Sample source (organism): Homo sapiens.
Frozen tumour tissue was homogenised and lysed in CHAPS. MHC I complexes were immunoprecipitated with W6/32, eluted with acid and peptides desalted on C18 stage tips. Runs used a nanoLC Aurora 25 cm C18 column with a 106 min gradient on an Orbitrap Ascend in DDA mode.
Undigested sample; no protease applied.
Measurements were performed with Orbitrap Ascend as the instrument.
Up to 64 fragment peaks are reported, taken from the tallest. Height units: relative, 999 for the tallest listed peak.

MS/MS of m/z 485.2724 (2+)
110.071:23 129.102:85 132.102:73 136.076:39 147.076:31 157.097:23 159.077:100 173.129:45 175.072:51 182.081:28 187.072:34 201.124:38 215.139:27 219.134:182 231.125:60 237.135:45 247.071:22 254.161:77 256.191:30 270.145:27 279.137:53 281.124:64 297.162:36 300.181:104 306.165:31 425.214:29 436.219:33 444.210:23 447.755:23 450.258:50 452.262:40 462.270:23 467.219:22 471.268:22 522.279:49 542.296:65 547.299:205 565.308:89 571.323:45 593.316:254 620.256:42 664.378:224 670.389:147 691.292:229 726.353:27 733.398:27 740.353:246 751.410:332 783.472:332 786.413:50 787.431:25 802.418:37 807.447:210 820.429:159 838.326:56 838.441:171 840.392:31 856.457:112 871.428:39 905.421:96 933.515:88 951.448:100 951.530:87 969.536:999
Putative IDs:
1. GEIKHVSSL [high]
Mods: none | Chemical formula: C42H72N12O14 | Theoretical neutral mass: 968.5291 Da | Mass error: +1.2 ppm | Share of listed intensity explained: 53% | Bond coverage: 7 of 8 | Observed mass: 968.530 Da | Residues the ladder does not order: G1-E2
Peak identities: [(110.071, "Imm-H"), (132.102, "y1"), (159.077, "a2"), (187.072, "b2"), (201.124, "y2-H2O"), (219.134, "y2"), (306.165, "y3"), (447.755, "y8-H2O 2+"), (452.262, "internal-KHVS"), (542.296, "y5"), (547.299, "b5-H2O"), (565.308, "b5"), (664.378, "b6"), (670.389, "y6"), (733.398, "b7-H2O"), (751.410, "b7"), (783.472, "y7"), (820.429, "b8-H2O"), (838.441, "b8"), (969.536, "p")]